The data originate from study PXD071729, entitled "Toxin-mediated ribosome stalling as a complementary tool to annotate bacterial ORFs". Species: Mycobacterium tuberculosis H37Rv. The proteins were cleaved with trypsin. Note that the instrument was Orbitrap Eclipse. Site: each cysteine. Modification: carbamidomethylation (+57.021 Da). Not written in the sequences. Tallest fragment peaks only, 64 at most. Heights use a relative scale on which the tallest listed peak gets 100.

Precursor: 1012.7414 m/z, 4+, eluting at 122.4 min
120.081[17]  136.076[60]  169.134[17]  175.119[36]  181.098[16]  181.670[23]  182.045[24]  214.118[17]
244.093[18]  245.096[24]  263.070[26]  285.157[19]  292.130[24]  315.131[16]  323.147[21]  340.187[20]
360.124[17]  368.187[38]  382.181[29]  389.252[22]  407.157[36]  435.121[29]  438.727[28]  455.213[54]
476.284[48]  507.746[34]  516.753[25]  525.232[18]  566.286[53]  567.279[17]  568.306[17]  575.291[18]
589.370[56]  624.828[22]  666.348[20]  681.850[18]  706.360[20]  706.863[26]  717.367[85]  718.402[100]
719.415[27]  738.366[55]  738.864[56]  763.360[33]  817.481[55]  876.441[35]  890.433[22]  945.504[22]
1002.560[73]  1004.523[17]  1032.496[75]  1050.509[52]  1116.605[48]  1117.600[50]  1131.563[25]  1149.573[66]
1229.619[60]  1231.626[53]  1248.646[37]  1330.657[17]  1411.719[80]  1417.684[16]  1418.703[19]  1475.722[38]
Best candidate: NAHPM(ox)PVLSSVVNALSAYYQDALDPM(ox)DNGQVELSTIR
Confidence: confident
Modifications: oxidation on M5 and oxidation on M26
Elemental formula: C174H275N47O60S2
Theoretical neutral mass: 4046.9354 Da
Precursor error: +0.3 ppm
Matched intensity: 74%
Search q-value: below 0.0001
Protein's organism: Mycobacterium tuberculosis
Residues whose order the peaks leave open: N1-H3, P4-V7, L15-L23, P25-M26, G29-Q30, V31-E32, T35-I36
Peak annotations: y1 175.119 | y3 389.252 | y4 476.284 | y5 589.370 | y7 817.481 | y9 1002.560 | y10 1116.605 | y11 1231.626 | y13 1475.722 | y13^2+ 738.366 | b3 323.147 | b7 763.360 | b7^2+ 382.181 | b8 876.441 | b8^2+ 438.727 | b10 1050.509 | b11 1149.573 | b11^2+ 575.291 | b12 1248.646 | b12^2+ 624.828 | b13^2+ 681.850 | b14^2+ 717.367 | b23^2+ 1229.619 | y13-CH4SO 1411.719 | y13-CH4SO^2+ 706.360 | b10-H2O 1032.496 | b10-H2O^2+ 516.753 | b11-H2O 1131.563 | b11-H2O^2+ 566.286 | internal-VN 214.118 | internal-QD 244.093 | internal-PM(ox) 245.096 | internal-M(ox)D 263.070 | internal-VNA 285.157 | internal-YQ 292.130 | internal-QDA 315.131 | internal-DPM(ox) 360.124 | internal-YQD 407.157 | imm(Y) 136.076 | y13-CH4SO^2+ isotope 706.863 | y13^2+ isotope 738.864 | y10 isotope 1117.600